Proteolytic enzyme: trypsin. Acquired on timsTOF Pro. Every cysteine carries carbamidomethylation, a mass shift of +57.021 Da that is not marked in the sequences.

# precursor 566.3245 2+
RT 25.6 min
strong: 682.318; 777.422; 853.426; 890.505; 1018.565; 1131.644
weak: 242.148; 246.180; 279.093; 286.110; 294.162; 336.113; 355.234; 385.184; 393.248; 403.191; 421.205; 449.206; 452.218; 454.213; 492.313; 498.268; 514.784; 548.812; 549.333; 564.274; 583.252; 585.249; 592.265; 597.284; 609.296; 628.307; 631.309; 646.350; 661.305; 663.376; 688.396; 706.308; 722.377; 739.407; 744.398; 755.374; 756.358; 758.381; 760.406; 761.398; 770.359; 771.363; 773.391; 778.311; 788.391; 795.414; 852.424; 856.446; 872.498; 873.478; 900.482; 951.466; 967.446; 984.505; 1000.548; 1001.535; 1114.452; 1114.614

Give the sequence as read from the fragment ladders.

The precursor sits at m/z 566.3245 with charge 2+, so the neutral mass is 1130.634 Da.

y ladder as read from the C-terminus, with water plus a proton (19.018) as the base:
y2 246.180: +227.162 = maybe K + V; order not shown
y3 393.248: +147.068 = F
y4 492.313: +99.065 = V
y5 549.333: +57.020 = G
y6 663.376: +114.043 = N
y7 777.422: +114.046 = N
y8 890.505: +113.083 = L/I
y9 1018.565: +128.060 = Q
From the last y ion to the intact peptide (MH+): 113.08 = L/I

Beginning at a proton (1.007), read the b ions from the N-terminus:
b2 242.148: +241.141 = maybe L/I + Q; order not shown
b3 355.234: +113.086 = L/I
b 739.407: +384.173 = a gap of unknown composition
Last b ion to MH+ minus water: 374.22 = a gap of unknown composition

That gives LQLNNGVF(227.162 Da); these steps do not settle the rest. L is written for L/I.

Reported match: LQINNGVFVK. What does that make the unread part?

227.162 = VK (calculated 227.163)
Calculated mass 1130.645 Da; observed 1130.634 Da.

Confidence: 99%
Fragment assignments:
  246.180 y2
  393.248 y3
  492.313 y4
  549.333 y5
  663.376 y6
  777.422 y7
  890.505 y8
  1018.565 y9
  242.148 b2
  355.234 b3
  739.407 b7
  646.350 y6-17
  873.478 y8-17
  1001.535 y9-17
  722.377 b7-17
  1131.644 prec
  385.184 internal-NNGV